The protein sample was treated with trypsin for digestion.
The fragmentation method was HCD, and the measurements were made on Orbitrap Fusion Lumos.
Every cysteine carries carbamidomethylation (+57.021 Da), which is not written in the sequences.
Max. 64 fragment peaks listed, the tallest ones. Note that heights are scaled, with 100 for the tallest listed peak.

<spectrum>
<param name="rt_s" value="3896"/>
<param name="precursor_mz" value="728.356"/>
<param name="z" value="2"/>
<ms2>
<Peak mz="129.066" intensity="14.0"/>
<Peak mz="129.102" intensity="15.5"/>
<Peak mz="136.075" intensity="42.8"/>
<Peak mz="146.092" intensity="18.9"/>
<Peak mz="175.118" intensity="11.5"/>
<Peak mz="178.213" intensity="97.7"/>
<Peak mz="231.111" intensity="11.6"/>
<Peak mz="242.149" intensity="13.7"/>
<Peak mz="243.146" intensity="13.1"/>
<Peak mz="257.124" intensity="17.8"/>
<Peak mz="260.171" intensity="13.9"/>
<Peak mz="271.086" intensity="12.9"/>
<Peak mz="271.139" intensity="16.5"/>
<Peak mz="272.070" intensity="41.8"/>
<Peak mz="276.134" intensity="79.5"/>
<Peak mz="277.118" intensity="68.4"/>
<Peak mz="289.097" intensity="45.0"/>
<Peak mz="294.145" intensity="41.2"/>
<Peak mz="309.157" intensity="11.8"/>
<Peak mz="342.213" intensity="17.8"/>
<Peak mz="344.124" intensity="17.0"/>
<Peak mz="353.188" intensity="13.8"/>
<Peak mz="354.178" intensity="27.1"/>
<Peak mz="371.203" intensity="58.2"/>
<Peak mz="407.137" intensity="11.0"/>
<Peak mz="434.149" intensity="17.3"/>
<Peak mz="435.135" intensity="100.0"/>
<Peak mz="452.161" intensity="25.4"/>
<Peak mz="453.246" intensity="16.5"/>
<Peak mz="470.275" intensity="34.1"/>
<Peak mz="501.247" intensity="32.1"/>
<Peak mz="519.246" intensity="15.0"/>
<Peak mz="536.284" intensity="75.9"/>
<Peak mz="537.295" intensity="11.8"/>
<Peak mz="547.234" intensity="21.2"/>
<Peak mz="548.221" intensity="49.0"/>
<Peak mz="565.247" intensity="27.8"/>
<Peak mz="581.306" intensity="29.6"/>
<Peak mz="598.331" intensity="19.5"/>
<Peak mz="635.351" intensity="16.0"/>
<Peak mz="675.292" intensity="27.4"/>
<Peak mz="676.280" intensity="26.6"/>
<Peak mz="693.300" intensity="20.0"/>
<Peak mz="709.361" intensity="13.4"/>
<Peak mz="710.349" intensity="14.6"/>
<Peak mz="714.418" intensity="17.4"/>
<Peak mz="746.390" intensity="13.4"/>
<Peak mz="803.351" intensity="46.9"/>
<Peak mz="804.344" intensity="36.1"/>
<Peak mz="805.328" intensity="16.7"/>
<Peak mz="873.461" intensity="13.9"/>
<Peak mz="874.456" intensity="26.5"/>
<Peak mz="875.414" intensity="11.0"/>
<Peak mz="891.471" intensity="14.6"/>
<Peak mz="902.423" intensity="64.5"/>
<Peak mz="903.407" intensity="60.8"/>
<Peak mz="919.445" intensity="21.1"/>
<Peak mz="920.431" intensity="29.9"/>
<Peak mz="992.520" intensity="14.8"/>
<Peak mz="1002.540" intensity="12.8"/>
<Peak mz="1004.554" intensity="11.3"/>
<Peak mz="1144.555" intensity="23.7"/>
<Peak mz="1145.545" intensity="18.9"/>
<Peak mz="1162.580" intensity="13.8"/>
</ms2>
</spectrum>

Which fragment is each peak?
imm Y 136.08, int LQ 242.15, int QQ 257.12, b2-H2O 271.09, b2-NH3 272.07, y2-H2O 276.13, y2-NH3 277.12, b2 289.10, y2 294.15, int VK(+114.04) 342.21, int K(+114.04)Q 371.20, b3-H2O 434.15, b3-NH3 435.14, b3 452.16, int QVK(+114.04) 470.28, y3 536.28, b4-H2O 547.23, b4-NH3 548.22, b4 565.25, int QQVK(+114.04) 598.33, y4 635.35, b5-H2O 675.29, b5-NH3 676.28, b5 693.30, y5-NH3 746.39, b6-H2O 803.35, b6-NH3 804.34, y6 891.47, b7-H2O 902.42, b7-NH3 903.41, b7 920.43, y7 1004.55, b8-H2O 1144.56, b8-NH3 1145.55, b8 1162.58

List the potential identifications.
QCYLQQVK(+114.04)QF 99%

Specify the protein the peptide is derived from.
E3 ubiquitin-protein ligase RNF213 (RNF213, Q63HN8), residues 4257 to 4266.

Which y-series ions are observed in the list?
y2, y3, y4, y6 and y7.

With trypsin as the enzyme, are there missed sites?
None were missed.